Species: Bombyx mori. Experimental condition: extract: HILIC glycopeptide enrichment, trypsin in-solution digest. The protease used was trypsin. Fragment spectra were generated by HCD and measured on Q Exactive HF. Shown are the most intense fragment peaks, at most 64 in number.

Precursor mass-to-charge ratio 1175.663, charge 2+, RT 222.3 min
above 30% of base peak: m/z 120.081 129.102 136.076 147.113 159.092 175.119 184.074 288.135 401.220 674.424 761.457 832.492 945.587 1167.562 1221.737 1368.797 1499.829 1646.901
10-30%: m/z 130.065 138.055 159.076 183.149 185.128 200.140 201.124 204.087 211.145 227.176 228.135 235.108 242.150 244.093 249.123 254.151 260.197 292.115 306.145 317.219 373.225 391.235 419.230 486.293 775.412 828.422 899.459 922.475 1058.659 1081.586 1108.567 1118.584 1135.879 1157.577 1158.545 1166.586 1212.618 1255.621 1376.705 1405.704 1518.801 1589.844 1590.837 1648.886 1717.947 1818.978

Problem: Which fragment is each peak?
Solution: 147.11 is y1 +K, 260.20 is y2 +L, 317.22 is y3 +G, 674.42 is y6 +PLF, 761.46 is y7 +S, 832.49 is y8 +A, 945.59 is y9 +I, 1058.66 is y10 +L, 1221.74 is y11 +Y, 1368.80 is y12 +F, 1499.83 is y13 +M, 1646.90 is y14 +F, 1717.95 is y15 +A, 1818.98 is y16 +T, 306.15 is b3 +FGT, 419.23 is b4 +I, 1518.80 is b13, 1589.84 is b14 +A, 129.10 is y1-H2O, 288.14 is b3-H2O, 401.22 is b4-H2O, 391.24 is a4, 159.08 is internal GT, 183.15 is internal PL-CO, 185.13 is internal IA, 211.15 is internal PL, 227.18 is internal II, 120.08 is imm F, 136.08 is imm Y, 1590.84 is b14 isotope

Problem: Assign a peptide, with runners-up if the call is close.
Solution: FGTIITAFMFYLIASPLFGLK (high)

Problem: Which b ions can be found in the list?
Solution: b3, b4, b13 and b14.

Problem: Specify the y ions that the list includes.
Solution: y1, y2, y3, y6, y7, y8, y9, y10, y11, y12, y13, y14, y15 and y16.